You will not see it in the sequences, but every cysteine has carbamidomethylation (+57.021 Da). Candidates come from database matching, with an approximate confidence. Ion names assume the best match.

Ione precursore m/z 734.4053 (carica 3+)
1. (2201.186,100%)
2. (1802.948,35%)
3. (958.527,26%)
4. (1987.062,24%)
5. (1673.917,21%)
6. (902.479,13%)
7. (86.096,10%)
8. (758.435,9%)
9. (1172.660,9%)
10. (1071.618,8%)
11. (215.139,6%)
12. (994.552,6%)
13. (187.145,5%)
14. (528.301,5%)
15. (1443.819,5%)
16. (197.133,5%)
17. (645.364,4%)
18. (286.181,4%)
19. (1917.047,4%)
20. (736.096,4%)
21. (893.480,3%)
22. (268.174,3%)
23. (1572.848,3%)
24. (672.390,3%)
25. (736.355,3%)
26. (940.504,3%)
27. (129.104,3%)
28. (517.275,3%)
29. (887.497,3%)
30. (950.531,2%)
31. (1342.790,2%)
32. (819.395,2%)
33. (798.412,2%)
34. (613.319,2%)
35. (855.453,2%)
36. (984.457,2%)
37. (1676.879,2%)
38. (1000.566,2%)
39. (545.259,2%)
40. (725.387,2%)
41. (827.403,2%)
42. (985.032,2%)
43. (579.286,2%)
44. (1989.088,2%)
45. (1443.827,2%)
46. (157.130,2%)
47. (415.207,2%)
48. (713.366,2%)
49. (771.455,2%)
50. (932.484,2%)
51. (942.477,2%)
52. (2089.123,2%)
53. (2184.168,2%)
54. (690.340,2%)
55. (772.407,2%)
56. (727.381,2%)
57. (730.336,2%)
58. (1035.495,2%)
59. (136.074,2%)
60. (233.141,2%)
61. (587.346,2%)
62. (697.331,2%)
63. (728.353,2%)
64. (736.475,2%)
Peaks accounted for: 517.28: y4+, 645.36: y5+ +K, 887.50: y7+ +EI, 958.53: y8+ +A, 1071.62: y9+ +I, 1172.66: y10+ +T, 1342.79: y12+ +GL, 1443.82: y13+ +T, 1572.85: y14+ +E, 1673.92: y15+ +T, 1802.95: y16+ +E, 1987.06: y18+ +AL, 215.14: b2+ +LT, 286.18: b3+ +A, 528.30: b5+ +LE, 940.50: y8-H2O+, 893.48: y16-NH3++, 985.03: y18-H2O++, 187.15: a2+, 86.10: imm(L/I)
Candidates, best first:
1. LTALETETGLTIAEIKDINR (prob. 99%)
Elemental formula: C95H165N25O34 | Monoisotopic mass: 2200.1951 Da | Precursor mass error: -0.5 ppm | Matched intensity: 46% | Cleavages seen: 13 of 19 | Precursor neutral mass: 2200.194 Da

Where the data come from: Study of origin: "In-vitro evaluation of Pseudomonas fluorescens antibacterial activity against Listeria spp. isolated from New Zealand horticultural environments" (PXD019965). The sample analysed here came from Pseudomonas fluorescens. Sample conditions: material: cells; medium: BHI broth; time: 24 h growth; extract: whole-cell lysate, tryptic digest. For digestion, trypsin was used. Note that the instrument was TripleTOF 6600.